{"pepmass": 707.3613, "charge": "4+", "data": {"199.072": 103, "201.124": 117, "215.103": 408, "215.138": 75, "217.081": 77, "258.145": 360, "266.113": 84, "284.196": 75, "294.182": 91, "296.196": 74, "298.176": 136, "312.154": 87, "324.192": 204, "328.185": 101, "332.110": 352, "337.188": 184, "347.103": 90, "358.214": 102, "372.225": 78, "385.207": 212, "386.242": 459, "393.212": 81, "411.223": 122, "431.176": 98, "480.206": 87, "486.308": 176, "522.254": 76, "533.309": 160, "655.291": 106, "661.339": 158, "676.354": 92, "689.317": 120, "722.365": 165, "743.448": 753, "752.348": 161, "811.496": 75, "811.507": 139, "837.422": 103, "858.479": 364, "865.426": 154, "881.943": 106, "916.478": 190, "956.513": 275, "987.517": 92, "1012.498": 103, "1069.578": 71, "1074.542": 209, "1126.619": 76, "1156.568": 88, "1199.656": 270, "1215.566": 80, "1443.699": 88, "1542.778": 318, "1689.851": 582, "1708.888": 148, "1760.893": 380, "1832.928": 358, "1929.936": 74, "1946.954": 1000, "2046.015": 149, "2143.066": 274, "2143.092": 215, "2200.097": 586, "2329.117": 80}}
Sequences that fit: {"DVLGIEGPVDAAFVC(+57.02)EDH(+57.02)HVVHIIK": "very weak", "DVLGIEGPVDAAFVC(+57.02)EDHH(+57.02)VVHIIK": "very weak", "DVLGIEGPVDAAFVC(+57.02)EDHHVVH(+57.02)IIK": "very weak", "DVLGIEGPVDAAFVC(+57.02)ED(+57.02)HHVVHIIK": "very weak"}
The site of the modification is ambiguous.
Precursor neutral mass: 2825.416 Da
Peak annotations for the first candidate:
- y16, 1946.954
- y19, 2200.097
- y13, 1689.851
- b2, 215.103
- y14, 1760.893
- y12, 1542.778
- y18, 2143.066
- b4, 385.207
- y15^2, 916.478
- y11^2, 722.365
- y17, 2046.015
- b3, 328.185
- y20-NH3^2, 1156.568
- y11, 1443.699
- int. PVD, 312.154
- y20, 2329.117
- int. LGI, 284.196
- y16-NH3, 1929.936

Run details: Species: Danio rerio. Sample conditions: material: regenerating mandible tissue. The protease used was trypsin. Data were collected on Q Exactive HF. Multiply charged fragments may be listed at their singly charged m/z, since the data were charge-deconvoluted.